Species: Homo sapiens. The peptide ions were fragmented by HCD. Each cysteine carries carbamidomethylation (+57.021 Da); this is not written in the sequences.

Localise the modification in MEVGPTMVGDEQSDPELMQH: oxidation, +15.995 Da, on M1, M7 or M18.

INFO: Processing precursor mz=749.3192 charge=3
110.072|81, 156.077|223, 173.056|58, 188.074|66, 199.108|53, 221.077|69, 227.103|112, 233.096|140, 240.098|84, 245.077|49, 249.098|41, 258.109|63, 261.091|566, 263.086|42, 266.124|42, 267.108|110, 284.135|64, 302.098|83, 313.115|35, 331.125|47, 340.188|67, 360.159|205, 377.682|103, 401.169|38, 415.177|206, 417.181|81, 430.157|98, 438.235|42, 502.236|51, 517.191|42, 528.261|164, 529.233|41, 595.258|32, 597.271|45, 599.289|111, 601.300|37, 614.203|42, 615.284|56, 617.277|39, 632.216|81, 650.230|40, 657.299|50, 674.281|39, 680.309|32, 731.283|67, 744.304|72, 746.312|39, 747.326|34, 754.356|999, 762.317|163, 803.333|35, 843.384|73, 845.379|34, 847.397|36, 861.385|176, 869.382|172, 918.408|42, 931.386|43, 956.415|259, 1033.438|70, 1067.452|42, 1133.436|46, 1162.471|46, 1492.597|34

The modified site is M7, giving MEVGPTM[Oxidation]VGDEQSDPELMQH. ion(s): b2 at 261.091, b3 at 360.159 and b4 at 417.181 | fits: M7 | does not fit: M1. There is a fit between y3 at 415.177, y6 at 754.356 and y8 at 956.415 and M7, and none between y3 at 415.177, y6 at 754.356 and y8 at 956.415 and M18.

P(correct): 99%
Explained peaks:
156.08: y1
284.14: y2
415.18: y3
528.26: y4
657.30: y5
754.36: y6
377.68: y6++
869.38: y7
956.42: y8
261.09: b2
360.16: b3
417.18: b4
615.28: b6
762.32: b7
861.39: b8
918.41: b9
1033.44: b10
1162.47: b11
1492.60: b14
266.12: y2-H2O
267.11: y2-NH3
1067.45: y9-NH3
597.27: b6-H2O
744.30: b7-H2O
233.10: a2
173.06: int GD
199.11: int PT
227.10: int PE
240.10: int EQ-H2O
245.08: int DE
258.11: int EQ
302.10: int GDE
313.12: int QSD-H2O
331.13: int QSD
340.19: int PEL
401.17: int VGDE
430.16: int GDEQ
502.24: int ELMQ
599.29: int PELMQ
110.07: imm. H